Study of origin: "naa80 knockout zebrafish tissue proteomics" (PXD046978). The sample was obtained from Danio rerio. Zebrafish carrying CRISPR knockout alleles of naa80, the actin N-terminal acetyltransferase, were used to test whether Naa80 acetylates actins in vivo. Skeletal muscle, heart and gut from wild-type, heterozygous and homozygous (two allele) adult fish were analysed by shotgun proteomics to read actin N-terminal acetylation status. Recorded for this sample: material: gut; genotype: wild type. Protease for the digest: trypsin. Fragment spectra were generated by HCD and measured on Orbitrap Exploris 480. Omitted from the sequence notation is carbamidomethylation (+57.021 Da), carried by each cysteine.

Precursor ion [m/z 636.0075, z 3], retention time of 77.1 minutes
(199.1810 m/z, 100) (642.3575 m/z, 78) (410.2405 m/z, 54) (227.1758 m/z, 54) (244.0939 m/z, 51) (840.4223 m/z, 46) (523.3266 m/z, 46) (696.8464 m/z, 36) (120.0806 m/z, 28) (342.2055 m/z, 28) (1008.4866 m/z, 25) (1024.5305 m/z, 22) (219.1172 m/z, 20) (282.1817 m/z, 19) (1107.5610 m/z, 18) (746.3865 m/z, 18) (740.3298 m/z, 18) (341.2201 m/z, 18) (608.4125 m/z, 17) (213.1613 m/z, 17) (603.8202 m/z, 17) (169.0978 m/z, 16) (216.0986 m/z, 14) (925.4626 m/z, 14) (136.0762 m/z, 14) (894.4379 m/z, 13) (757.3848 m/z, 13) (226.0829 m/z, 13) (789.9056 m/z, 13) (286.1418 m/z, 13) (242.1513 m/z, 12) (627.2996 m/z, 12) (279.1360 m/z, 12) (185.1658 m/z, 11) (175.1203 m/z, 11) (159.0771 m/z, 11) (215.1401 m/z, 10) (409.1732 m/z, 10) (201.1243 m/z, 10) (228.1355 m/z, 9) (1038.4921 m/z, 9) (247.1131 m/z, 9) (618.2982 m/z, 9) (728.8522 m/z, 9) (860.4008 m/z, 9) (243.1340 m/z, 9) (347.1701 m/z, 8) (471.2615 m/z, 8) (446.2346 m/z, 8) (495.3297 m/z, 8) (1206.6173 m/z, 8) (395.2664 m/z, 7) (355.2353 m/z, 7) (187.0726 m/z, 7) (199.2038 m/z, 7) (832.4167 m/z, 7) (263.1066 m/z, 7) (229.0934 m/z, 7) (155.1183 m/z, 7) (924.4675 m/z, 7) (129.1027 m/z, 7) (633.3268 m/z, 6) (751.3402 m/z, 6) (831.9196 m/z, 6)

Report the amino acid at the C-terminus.
The residue is arginine (R).

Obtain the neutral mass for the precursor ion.
By the relation M = (m/z − 1.00728) × 3, M is 1905.001 Da.

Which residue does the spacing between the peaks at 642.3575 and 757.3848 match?
The peaks are 115.0273 apart, matching aspartate (D) with residue mass 115.0269.

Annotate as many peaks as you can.
y1 +R at 175.1203; y3 +GD at 347.1701; y4 +V at 446.2346; y6 +PV at 642.3575; y7 +D at 757.3848; y8 +H at 894.4379; y9 +N at 1008.4866; y10 +V at 1107.5610; y11 +V at 1206.6173; y11^2 at 603.8202; y13^2 +GE at 696.8464; y14^2 +V at 746.3865; y15^2 +S at 789.9056; y16^2 +T at 840.4223; b2 +LI at 227.1758; y16-NH3^2 at 831.9196; a2 at 199.1810; internal GE-CO at 159.0771; internal GE at 187.0726; internal IT at 215.1401; internal VGE at 286.1418; y16-NH3^2 M+1 at 832.4167

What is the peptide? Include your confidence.
* LITSVGEVVNHDPVVGDR - 99%